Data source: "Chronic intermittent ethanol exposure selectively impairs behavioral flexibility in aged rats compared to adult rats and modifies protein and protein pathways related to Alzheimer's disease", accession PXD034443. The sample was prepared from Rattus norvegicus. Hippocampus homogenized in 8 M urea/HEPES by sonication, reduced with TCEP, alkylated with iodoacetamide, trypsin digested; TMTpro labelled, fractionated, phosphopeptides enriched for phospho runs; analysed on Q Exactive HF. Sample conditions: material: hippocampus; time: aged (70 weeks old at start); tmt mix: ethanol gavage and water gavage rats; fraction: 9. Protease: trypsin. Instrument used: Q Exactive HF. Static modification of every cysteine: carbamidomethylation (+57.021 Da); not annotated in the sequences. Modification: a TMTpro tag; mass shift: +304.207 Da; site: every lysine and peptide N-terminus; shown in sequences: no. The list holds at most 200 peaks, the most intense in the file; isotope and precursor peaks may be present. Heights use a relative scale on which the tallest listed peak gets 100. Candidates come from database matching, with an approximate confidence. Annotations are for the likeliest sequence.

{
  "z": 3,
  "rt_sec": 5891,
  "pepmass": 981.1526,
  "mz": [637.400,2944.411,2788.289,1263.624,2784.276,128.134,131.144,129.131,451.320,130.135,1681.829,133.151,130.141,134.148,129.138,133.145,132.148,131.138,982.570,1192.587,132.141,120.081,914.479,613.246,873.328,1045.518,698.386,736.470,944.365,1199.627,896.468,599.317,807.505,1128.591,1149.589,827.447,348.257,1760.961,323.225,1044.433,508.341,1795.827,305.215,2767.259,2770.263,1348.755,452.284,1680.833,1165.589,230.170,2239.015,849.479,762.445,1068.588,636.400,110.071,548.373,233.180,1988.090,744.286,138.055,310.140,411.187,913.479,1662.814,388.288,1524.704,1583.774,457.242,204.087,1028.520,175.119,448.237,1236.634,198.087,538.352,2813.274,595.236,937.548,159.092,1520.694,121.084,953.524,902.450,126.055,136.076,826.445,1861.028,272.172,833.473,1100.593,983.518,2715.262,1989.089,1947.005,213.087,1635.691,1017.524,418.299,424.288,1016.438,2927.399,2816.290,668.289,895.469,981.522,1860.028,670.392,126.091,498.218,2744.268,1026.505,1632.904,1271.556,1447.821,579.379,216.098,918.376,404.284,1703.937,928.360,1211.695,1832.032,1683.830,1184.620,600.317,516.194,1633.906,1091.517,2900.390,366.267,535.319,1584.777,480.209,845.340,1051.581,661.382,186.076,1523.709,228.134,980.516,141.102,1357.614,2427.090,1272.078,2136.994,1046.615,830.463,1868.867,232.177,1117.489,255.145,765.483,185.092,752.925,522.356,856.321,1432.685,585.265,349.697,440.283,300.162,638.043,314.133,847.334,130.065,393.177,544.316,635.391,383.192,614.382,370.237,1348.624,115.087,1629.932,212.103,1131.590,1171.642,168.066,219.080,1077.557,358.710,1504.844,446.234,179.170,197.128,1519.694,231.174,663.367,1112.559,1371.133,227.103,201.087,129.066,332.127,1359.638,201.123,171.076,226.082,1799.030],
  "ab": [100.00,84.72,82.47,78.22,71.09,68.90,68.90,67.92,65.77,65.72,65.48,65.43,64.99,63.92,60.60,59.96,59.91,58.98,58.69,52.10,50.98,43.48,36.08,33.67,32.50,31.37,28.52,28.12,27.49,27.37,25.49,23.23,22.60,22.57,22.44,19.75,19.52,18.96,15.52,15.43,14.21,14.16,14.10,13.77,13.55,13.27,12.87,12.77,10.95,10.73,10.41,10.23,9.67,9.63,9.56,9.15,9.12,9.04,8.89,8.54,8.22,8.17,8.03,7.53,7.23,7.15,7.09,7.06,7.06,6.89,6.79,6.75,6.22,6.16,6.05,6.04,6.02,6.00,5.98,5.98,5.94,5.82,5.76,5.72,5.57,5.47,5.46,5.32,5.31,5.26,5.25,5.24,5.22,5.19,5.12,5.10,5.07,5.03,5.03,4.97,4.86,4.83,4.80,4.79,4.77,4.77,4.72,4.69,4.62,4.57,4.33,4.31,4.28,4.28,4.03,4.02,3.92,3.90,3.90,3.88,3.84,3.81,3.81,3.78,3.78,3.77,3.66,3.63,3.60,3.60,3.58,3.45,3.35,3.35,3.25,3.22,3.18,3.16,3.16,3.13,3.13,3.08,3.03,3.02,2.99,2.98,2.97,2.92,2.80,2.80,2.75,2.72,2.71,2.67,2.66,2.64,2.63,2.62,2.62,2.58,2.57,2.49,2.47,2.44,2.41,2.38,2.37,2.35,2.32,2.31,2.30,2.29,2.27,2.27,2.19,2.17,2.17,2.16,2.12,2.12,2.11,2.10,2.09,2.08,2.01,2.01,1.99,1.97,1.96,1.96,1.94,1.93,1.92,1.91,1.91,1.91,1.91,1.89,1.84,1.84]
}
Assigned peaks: 637.400 y2, 128.134 tag reporter, 131.144 tag reporter, 129.131 tag reporter, 451.320 y1, 130.135 tag reporter, 133.151 tag reporter, 130.141 tag reporter, 134.148 tag reporter, 129.138 tag reporter, 133.145 tag reporter, 132.148 tag reporter, 131.138 tag reporter, 132.141 tag reporter, 120.081 immonium F, 613.246 internal PPDTSD, 698.386 b3, 736.470 y3, 599.317 b2, 807.505 y4, 305.215 intact tag, 452.284 b1, 1165.589 y7-17, 849.479 b5-64, 762.445 b4-64, 310.140 internal PPD, 411.187 internal PPDT, 913.479 b5, 1662.814 y12-17, 159.092 immonium W, 121.084 immonium F iso1, 826.445 b4, 424.288 a1, 895.469 b5-18, 670.392 a3, 498.218 internal PPDTS, 1026.505 b6-18, 600.317 b2 iso1, 516.194 internal PDTSD, 535.319 b2-64, 980.516 b6-64, 314.133 internal PDT, 332.127 internal MEA
Suggested sequence: FM[Oxidation]VQSMFAPPDTSDMEAVWK - 0.90
PTMs: oxidation on M2 | Formula: C120[13C]14H203N25[15N]4O38S3 | Theoretical neutral mass: 2940.4357 Da | Matched intensity: 47% | Cleavages seen: 9 of 19 | Protein match: Vesicle-associated membrane protein-associated protein B (Vapb, Q9Z269) | Measured neutral mass: 2940.436 Da | Stretches of unproven order: M6-E16